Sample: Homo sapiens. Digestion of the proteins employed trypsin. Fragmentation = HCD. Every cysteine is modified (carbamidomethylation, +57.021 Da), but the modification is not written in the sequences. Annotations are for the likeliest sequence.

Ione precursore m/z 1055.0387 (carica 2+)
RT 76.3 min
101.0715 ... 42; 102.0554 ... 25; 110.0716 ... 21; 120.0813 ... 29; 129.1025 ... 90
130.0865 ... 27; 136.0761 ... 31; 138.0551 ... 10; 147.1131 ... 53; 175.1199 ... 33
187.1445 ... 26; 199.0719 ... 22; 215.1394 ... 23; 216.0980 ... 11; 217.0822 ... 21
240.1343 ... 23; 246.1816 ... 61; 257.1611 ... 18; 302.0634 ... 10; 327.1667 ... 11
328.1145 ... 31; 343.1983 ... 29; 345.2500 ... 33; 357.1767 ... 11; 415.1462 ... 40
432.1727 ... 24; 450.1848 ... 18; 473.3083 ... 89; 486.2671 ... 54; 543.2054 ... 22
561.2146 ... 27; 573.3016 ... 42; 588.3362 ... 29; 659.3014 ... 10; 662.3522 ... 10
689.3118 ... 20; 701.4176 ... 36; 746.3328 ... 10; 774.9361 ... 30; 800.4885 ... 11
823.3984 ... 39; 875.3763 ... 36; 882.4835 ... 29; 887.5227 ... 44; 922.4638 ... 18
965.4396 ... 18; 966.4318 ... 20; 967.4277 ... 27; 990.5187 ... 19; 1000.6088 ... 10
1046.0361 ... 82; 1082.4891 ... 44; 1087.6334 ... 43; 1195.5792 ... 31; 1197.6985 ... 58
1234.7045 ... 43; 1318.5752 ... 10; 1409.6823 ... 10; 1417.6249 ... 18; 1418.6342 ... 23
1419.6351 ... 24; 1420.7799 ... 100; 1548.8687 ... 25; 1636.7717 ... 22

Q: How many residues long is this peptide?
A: A total of 20 residues.

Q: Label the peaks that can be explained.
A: 101.07 is imm(Q), 102.06 is a1, 120.08 is imm(F), 129.10 is y1-H2O, 130.09 is y1-NH3, 147.11 is y1, 199.07 is b2-H2O, 216.10 is internal SQ, 217.08 is b2, 246.18 is y2, 257.16 is internal QK, 328.11 is b3-H2O, 345.25 is y3, 357.18 is internal LDGA, 415.15 is b4-H2O, 432.17 is internal SESQ, 473.31 is y5, 543.21 is b5-H2O, 561.21 is b5, 588.34 is y6, 689.31 is b6, 701.42 is y7, 746.33 is b7, 774.94 is y15 2+, 800.49 is y8, 875.38 is b8, 882.48 is y17 2+, 887.52 is y9, 990.52 is y19 2+, 1000.61 is y10, 1046.04 is precursor-H2O 2+, 1087.63 is y11, 1234.70 is y12, 1420.78 is y14, 1548.87 is y15, 1636.77 is b15

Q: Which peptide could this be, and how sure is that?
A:
1) ESESQKGEFSLSVLDGAVVK 99%

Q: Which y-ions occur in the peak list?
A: y1, y2, y3, y5, y6, y7, y8, y9, y10, y11, y12, y14, y15, y17 and y19.

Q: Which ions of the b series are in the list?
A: b2, b5, b6, b7, b8 and b15.

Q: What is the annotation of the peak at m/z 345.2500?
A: The identity of the m/z 345.2500 peak is y3: the last 3 residues (VVK), charge 1+.

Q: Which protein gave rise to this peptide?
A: Tyrosine-protein kinase FRK (FRK, P42685), residues 144 to 163.